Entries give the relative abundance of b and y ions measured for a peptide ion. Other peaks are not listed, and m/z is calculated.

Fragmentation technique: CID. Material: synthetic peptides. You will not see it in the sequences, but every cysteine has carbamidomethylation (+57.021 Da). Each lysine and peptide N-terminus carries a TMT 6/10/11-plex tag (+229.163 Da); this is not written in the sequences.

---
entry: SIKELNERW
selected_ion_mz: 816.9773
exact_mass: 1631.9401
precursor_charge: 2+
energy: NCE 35
mass: [317.202,359.188,361.198,430.286,458.797,490.241,515.339,572.361,602.338,604.284,636.882,658.880,714.932,717.368,787.544,846.410,916.587,1029.671,1143.714,1203.668,1272.756,1316.752,1428.858]
ab: [7.0,3.0,23.0,8.0,6.0,6.0,6.0,21.0,10.0,8.0,30.0,28.0,100.0,51.0,45.0,14.0,44.0,14.0,11.0,14.0,37.0,11.0,1.0]
assignment: ["b1","y5^2","y2","b2","b4^2","y3","b5^2","b6^2","y7^2","y4","b7^2","y8^2","b8^2","y5","b3","y6","b4","b5","b6","y7","b7","y8","b8"]

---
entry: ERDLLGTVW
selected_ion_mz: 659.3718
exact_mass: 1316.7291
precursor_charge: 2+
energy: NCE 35
mass: [205.097,304.166,359.213,372.216,405.213,428.758,457.269,462.235,480.269,507.793,515.314,557.327,575.319,630.341,688.403,743.425,803.430,856.509,913.530,959.531,1014.578,1113.646]
ab: [9.0,8.0,13.0,5.0,2.0,7.0,17.0,2.0,2.0,96.0,6.0,100.0,4.0,45.0,8.0,6.0,5.0,8.0,7.0,7.0,17.0,21.0]
assignment: ["y1","y2","b1","b4^2","y3","b5^2","b6^2","y4","y8^2","b7^2","b2","b8^2","y5","b3","y6","b4","y7","b5","b6","y8","b7","b8"]

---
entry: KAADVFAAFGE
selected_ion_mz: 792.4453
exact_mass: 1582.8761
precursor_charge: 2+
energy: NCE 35
mass: [352.150,423.187,472.302,545.837,581.355,587.428,616.874,641.293,658.465,690.408,718.919,729.502,740.361,844.529,943.598,1090.666,1161.703,1232.740]
ab: [1.0,17.0,8.0,21.0,55.0,2.0,100.0,4.0,1.0,33.0,24.0,2.0,3.0,7.0,6.0,5.0,7.0,8.0]
assignment: ["y3","y4","b5^2","b6^2","b7^2","b1","b8^2","y6","b2","b9^2","b10^2","b3","y7","b4","b5","b6","b7","b8"]

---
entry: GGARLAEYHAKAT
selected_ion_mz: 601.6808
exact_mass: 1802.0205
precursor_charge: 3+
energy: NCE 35
mass: [274.684,286.179,287.192,342.721,344.213,378.240,415.250,442.761,460.264,524.293,524.785,548.361,560.303,571.351,592.822,616.845,619.398,628.341,694.896,730.415,755.473,756.457,758.925,806.970,884.515,919.520,1047.578,1048.562,1184.637,1255.674]
ab: [5.7,11.4,2.9,5.7,5.7,37.1,5.7,100.0,22.8,54.3,14.3,62.8,17.1,88.5,60.0,2.9,77.1,37.1,5.7,17.1,11.4,37.1,11.4,8.6,25.7,28.6,17.1,14.3,2.9,2.9]
assignment: ["y3^2","b4^2","b1","b5^2","b2","b6^2","b3","b7^2","y6^2","b8^2","y7^2","y3","y8^2","b4","b9^2","y9^2","y4","b10^2","y10^2","y11^2","b6","y5","y12^2","b11^2","b7","y6","b8","y7","b9","b10"]

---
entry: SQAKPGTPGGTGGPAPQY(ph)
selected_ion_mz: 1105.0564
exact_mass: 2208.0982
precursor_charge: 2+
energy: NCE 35
mass: [445.261,487.159,516.298,558.196,655.249,712.270,720.914,749.425,769.292,777.936,826.462,847.411,861.981,870.339,873.556,882.930,910.507,927.361,946.959,970.609,974.536,984.382,1027.630,1081.435,1128.678,1182.483,1225.730,1239.504,1282.752,1336.557,1339.773,1440.821,1497.843,1554.864,1693.815,1722.954,1764.852]
ab: [2.0,38.0,7.0,1.0,10.0,7.0,2.0,3.0,7.0,6.0,4.0,2.0,45.0,2.0,100.0,1.0,2.0,4.0,2.0,1.0,41.0,5.0,7.0,34.0,35.0,2.0,2.0,4.0,6.0,38.0,5.0,9.0,7.0,11.0,2.0,27.0,2.0]
assignment: ["b2","y3","b3","y4","y5","y6","b11^2","b12^2","y7","b13^2","b14^2","y15^2","b15^2","y8","b4","y16^2","b16^2","y9","y17^2","b5","b17^2","y10","b6","y11","b7","y12","b8","y13","b9","y14","b10","b11","b12","b13","y15","b15","y16"]

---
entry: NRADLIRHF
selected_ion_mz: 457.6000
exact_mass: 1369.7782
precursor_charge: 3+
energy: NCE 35
mass: [166.086,230.127,250.661,286.669,303.145,343.211,344.213,400.724,436.243,514.293,534.827,571.351,572.330,603.357,685.414,686.378]
ab: [6.7,10.0,8.3,3.3,8.3,8.3,100.0,6.7,23.3,23.3,50.0,3.3,5.0,16.7,30.0,11.7]
assignment: ["y1","y3^2","b2^2","y4^2","y2","y5^2","b1","y6^2","y7^2","y8^2","b7^2","b3","y4","b8^2","y5","b4"]

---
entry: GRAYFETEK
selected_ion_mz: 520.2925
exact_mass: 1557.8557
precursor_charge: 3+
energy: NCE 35
mass: [188.642,222.150,257.669,287.192,303.687,339.200,376.276,412.734,441.742,443.293,477.256,505.318,527.780,592.301,606.366,636.843,677.393,735.409,824.462,882.477,953.504,1045.540,1054.552,1116.578,1183.594]
ab: [2.0,9.0,4.0,2.0,1.0,5.0,51.0,13.0,5.0,4.0,100.0,70.0,5.0,16.0,76.0,2.0,3.0,17.0,2.0,7.0,4.0,3.0,1.0,2.0,2.0]
assignment: ["y1^2","b2^2","b3^2","b1","y3^2","b4^2","y1","b5^2","y5^2","b2","b6^2","y2","b7^2","b8^2","y3","y8^2","b4","y4","b5","y5","b6","y6","b7","y7","b8"]